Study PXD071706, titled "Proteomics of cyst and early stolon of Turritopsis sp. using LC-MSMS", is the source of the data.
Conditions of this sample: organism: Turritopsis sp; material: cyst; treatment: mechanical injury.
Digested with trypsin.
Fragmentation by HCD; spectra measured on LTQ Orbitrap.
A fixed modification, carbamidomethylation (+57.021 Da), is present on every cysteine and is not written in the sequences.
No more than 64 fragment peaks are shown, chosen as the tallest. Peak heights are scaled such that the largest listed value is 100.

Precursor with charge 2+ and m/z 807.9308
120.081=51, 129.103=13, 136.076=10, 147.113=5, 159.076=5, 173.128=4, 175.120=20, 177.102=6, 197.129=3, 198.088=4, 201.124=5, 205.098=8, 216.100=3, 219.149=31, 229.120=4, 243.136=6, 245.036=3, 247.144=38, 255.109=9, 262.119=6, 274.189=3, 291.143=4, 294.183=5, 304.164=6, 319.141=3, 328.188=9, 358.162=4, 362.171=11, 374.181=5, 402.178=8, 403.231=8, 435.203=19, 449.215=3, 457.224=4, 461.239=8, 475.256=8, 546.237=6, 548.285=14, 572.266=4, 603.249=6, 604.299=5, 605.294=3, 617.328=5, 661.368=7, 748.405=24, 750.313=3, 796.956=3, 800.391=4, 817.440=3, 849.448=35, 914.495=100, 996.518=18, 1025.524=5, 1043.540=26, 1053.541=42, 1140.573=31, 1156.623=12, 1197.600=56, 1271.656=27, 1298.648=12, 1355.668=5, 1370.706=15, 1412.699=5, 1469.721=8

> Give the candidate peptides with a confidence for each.
VMIDLEPTVVDEVR
Estimated probability: 99%

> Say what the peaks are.
175.12 → y1+
274.19 → y2+
358.16 → internal DLE
403.23 → y3+
617.33 → y5+
817.44 → y7+
914.50 → y8+
1025.52 → y9-H2O+
1043.54 → y9+
1156.62 → y10+
1271.66 → y11+

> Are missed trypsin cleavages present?
Count: 0.

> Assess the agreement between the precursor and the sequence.
The calculated m/z is 807.9240, so the error is +8.4 ppm.

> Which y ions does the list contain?
y1, y2, y3, y5, y7, y8, y9, y10 and y11.

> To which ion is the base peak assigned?
Ion y8+ is the peak at m/z 914.495: the last 8 residues (PTVVDEVR), charge 1+.